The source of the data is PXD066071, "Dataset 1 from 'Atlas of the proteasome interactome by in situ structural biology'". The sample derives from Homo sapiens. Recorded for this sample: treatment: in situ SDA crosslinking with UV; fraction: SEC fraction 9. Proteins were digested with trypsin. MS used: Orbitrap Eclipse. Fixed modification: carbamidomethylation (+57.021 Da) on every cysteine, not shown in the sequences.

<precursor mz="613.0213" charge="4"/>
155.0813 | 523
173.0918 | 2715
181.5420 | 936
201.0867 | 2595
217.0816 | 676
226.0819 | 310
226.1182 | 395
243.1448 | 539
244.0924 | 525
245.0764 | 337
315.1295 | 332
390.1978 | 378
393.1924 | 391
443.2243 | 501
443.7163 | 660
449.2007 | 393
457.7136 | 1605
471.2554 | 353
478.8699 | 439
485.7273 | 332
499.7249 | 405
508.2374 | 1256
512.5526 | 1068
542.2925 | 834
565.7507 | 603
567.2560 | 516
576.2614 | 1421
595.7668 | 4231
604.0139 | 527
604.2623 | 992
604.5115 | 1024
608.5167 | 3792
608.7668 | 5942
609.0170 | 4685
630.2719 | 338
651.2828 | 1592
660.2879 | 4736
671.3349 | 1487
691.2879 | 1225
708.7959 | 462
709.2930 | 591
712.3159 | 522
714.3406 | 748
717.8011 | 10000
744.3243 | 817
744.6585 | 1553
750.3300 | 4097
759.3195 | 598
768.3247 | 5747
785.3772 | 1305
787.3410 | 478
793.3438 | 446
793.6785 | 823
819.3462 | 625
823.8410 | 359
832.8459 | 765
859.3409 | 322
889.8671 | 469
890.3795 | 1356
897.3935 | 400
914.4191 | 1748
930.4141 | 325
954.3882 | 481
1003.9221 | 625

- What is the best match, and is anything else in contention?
  AENKVENETDEGDKAQDGENEK, 99%

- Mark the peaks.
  [(173.0918, "a2"), (201.0867, "b2"), (217.0816, "TD internal"), (226.0819, "EN-H2O internal"), (243.1448, "NK internal"), (244.0924, "EN internal"), (245.0764, "DE internal"), (315.1295, "b3"), (390.1978, "y3"), (393.1924, "b7++"), (443.2243, "b4"), (449.2007, "b8-NH3++"), (457.7136, "b8++"), (471.2554, "ENKV internal"), (478.8699, "y13+++"), (499.7249, "b9-NH3++"), (508.2374, "b9++"), (512.5526, "y14+++"), (542.2925, "b5"), (565.7507, "b10++"), (567.2560, "y10++"), (576.2614, "y5"), (595.7668, "y11++"), (608.5167, "p-H2O++++"), (608.7668, "p-NH3++++"), (609.0170, "p-NH3++++ iso1"), (630.2719, "b11++"), (651.2828, "y12-H2O++"), (660.2879, "y12++"), (671.3349, "b6"), (691.2879, "y6"), (708.7959, "y13-H2O++"), (709.2930, "y13-NH3++"), (712.3159, "y19+++"), (717.8011, "y13++"), (750.3300, "y20+++"), (759.3195, "y14-H2O++"), (768.3247, "y14++"), (785.3772, "b7"), (793.3438, "y21+++"), (793.6785, "y21+++ iso1"), (819.3462, "y7"), (823.8410, "y15-H2O++"), (832.8459, "y15++"), (889.8671, "y16++"), (890.3795, "y8"), (897.3935, "b8-NH3"), (914.4191, "b8"), (954.3882, "y17++"), (1003.9221, "y18++")]